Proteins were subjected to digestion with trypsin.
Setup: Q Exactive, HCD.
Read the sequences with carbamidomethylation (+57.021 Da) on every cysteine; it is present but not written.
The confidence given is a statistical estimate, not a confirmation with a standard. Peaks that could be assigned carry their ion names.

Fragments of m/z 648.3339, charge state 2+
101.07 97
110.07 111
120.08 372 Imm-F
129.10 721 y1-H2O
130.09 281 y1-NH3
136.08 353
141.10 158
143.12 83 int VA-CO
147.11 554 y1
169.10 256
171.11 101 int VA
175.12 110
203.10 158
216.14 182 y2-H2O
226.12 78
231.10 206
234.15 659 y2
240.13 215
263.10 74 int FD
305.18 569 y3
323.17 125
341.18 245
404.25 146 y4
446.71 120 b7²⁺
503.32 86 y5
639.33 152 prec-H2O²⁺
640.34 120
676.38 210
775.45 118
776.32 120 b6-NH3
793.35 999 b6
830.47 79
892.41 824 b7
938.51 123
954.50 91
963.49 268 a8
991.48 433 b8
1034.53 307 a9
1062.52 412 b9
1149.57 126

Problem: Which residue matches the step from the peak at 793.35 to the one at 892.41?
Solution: The match is valine (V): gap 99.06, residue mass 99.07.

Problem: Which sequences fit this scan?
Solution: RMGWFDVVASK, very strong